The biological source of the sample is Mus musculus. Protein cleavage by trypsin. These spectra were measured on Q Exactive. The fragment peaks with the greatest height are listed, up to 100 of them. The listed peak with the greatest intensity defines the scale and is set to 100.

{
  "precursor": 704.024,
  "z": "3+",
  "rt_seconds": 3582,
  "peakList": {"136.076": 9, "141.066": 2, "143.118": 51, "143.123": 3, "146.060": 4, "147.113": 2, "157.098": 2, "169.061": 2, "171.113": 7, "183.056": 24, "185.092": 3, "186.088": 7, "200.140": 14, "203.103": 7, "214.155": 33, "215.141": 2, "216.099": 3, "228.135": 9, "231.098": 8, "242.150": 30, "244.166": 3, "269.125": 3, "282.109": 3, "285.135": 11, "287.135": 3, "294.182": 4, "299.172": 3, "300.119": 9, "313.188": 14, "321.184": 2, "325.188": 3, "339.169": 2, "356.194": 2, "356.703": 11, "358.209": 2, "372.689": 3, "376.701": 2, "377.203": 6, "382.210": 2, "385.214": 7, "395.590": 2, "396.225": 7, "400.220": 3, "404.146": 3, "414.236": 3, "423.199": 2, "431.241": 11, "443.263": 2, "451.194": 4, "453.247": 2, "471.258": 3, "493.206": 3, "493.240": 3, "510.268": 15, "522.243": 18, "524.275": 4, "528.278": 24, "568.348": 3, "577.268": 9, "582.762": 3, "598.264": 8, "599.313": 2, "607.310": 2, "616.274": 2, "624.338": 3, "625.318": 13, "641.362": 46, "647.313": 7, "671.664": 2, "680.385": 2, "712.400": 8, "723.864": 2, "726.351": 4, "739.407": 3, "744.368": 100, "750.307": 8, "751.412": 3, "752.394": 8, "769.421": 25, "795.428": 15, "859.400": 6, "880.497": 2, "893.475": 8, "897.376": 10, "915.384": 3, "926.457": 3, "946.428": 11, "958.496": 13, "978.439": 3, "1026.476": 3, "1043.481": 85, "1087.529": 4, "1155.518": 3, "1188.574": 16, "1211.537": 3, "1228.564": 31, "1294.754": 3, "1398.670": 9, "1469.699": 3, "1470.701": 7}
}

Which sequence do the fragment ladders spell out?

Charge 3+ and m/z 704.024 put the neutral mass of the precursor at 2109.050 Da.

y ladder (C-terminus first), start = water + proton (19.018):
y1 147.113: +128.095 = K
y2 294.182: +147.069 = F
y3 431.241: +137.059 = H
y5 647.313: +216.072 = a gap (could be D + T, or E + S, in either order)
y6 744.368: +97.055 = P
y7 859.400: +115.032 = D
y8 946.428: +87.028 = S
y9 1043.481: +97.053 = P
y11 1228.564: +185.083 = a gap (could be A + N, or G + Q, in either order)
y13 1398.670: +170.106 = a gap (could be A + V, or G + L/I, in either order)
y14 1469.699: +71.029 = A
How far from the last y ion to MH+? 640.36 = residues not identified by this step

We read the b series from the N-terminus, starting from a proton (1.007):
b1 171.113: +170.106 = L/I with the terminal +57.02
b2 242.150: +71.037 = A
b3 313.188: +71.038 = A
b4 414.236: +101.048 = T
b5 528.278: +114.042 = N
b6 641.362: +113.084 = L/I
b7 712.400: +71.038 = A
b8 769.421: +57.021 = G

b 769.421 plus y 1228.564 differs from the neutral mass plus two protons by 113.08 = L/I

Reading, N- to C-terminus: [Carbamidomethyl]-LAATNLAGL<gap 185.083>PSDP<gap 216.072>HFK (unresolved stretches are given as masses). Leu and Ile weigh the same, so both are written L.

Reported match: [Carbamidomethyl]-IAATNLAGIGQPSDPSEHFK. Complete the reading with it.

185.083 = GQ (calculated 185.080)
216.072 = SE (calculated 216.075)
Total: 2109.049 Da calculated, 2109.050 Da from the precursor.

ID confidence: 0.90
Explained peaks: a1 at 143.118, y1 at 147.113, internal-PS-CO at 157.098, b1 at 171.113, internal-PS at 185.092, internal-GQ at 186.088, internal-NL-CO at 200.140, a2 at 214.155, internal-TN at 216.099, internal-NL at 228.135, b2 at 242.150, internal-ATN-H2O at 269.125, internal-PSD-H2O at 282.109, internal-HF at 285.135, internal-ATN at 287.135, y2 at 294.182, internal-NLA at 299.172, internal-PSD at 300.119, b3 at 313.188, internal-NLAG at 356.194, y6^2 at 372.689, b4-H2O at 396.225, internal-ATNL at 400.220, b4 at 414.236, y3 at 431.241, internal-PSEH at 451.194, b5-H2O at 510.268, y9^2 at 522.243, b5 at 528.278, y10-H2O^2 at 577.268, internal-PSEHF at 598.264, b6-NH3 at 624.338, b6 at 641.362, y5 at 647.313, b7 at 712.400, y6 at 744.368, b8-H2O at 751.412, b8-NH3 at 752.394, b8 at 769.421, y7 at 859.400, y18-NH3^2 at 926.457, y8 at 946.428, y9 at 1043.481, y11-NH3 at 1211.537, y11 at 1228.564, y13 at 1398.670, y14 at 1469.699